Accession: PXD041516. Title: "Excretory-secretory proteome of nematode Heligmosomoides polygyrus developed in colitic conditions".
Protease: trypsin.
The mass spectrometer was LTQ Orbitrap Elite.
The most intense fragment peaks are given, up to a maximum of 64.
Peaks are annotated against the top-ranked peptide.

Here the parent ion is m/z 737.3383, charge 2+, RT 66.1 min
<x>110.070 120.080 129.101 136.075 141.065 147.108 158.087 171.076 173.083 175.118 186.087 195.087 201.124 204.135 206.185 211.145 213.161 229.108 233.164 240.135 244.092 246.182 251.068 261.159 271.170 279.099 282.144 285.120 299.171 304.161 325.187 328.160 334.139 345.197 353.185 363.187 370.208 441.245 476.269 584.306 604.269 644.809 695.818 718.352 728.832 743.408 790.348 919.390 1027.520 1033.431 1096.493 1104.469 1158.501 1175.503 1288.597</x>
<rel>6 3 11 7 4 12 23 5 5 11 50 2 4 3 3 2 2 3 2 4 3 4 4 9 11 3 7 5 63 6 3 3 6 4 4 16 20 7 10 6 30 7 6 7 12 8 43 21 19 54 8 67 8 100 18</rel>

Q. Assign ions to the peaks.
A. 175.118 = y1; 186.087 = b2; 244.092 = NE internal; 282.144 = b3-17; 299.171 = b3; 304.161 = y2; 353.185 = b4-17; 370.208 = b4; 441.245 = b5; 604.269 = y5; 728.832 = prec-17^2+; 790.348 = y6; 919.390 = y7; 1033.431 = y8; 1104.469 = y9; 1175.503 = y10; 1288.597 = y11

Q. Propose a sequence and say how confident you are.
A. NALAANEWGNEER
Probability correct: 99%

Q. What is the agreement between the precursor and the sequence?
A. The deviation from the calculated m/z of 737.3395 is -1.6 ppm.

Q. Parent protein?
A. Galectin (A0A8L8KMH7), residues 191 to 203 (other genes whose proteins hold it: 1).

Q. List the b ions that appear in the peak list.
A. b2, b3, b4 and b5.

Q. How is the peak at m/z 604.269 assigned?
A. That peak, m/z 604.269, is y5: the last 5 residues (GNEER), charge 1+.